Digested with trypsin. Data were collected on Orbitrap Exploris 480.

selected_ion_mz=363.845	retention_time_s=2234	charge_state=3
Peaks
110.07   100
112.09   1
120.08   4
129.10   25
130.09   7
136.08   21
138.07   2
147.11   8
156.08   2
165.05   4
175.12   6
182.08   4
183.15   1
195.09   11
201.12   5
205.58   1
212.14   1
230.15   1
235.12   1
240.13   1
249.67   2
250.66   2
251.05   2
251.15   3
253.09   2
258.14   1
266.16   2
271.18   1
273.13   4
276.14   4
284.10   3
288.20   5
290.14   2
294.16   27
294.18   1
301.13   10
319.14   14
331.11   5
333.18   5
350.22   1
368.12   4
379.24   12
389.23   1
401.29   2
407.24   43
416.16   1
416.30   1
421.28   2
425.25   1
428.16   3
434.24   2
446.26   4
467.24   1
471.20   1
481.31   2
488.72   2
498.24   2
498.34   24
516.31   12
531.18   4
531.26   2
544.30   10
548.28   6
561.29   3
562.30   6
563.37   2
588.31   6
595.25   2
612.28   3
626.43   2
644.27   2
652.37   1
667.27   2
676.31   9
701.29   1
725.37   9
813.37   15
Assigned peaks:
147.11  y1 +K
333.18  y3 +GE
446.26  y4 +L
561.29  y5 +D
676.31  y6 +D
813.37  y7 +H
488.72  y8^2+ +Y
644.27  b5
129.10  y1-H2O
130.09  y1-NH3
258.14  y2-H2O
368.12  internal HDD
416.16  internal YHD
531.18  internal YHDD
110.07  Imm-H
136.08  Imm-Y
Candidate: IYHDDLGEK (confident)
Formula: C48H72N12O17
Monoisotopic mass: 1088.5138 Da
Share of listed intensity explained: 42%